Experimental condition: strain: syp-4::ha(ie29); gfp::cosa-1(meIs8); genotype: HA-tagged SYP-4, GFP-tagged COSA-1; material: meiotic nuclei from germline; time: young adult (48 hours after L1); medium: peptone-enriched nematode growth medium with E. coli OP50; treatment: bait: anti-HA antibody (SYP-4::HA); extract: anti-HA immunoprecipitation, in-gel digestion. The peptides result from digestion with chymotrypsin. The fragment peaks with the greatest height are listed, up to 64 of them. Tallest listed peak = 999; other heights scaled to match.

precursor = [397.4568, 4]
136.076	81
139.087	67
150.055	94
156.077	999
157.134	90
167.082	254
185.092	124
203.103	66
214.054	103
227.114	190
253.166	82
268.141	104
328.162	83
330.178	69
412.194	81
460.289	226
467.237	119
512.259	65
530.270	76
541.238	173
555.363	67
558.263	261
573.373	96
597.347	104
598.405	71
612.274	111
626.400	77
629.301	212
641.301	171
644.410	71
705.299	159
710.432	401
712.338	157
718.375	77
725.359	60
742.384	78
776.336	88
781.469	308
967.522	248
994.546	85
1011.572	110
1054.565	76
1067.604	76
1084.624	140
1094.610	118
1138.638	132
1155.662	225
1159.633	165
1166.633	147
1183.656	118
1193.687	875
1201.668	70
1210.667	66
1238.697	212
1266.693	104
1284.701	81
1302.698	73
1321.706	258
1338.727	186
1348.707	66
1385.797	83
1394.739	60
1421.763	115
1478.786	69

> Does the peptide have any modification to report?
Yes, record oxidation on M2.

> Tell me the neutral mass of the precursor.
The calculation (m/z − 1.00728) × 4 returns 1585.798 Da.

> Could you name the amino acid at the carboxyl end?
Histidine (H).

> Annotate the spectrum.
156.08: y1 | 185.09: b2-CH4SO | 227.11: y2 | 328.16: y3 | 467.24: y4-NH3 | 597.35: y5 | 710.43: y6 | 781.47: y7 | 1054.57: y10 | 1210.67: y11 | 1321.71: y12-NH3 | 1338.73: y12 | 1421.76: y13-CH4SO

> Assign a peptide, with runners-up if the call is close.
  TM[Oxidation]QRSGEAIIRTAH	0.99

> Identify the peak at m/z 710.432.
The ion y6 gives the peak at m/z 710.432; it corresponds to the last 6 residues (IIRTAH), charge 1+.

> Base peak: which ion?
m/z 156.077, ion y1, the last residue (H), charge 1+.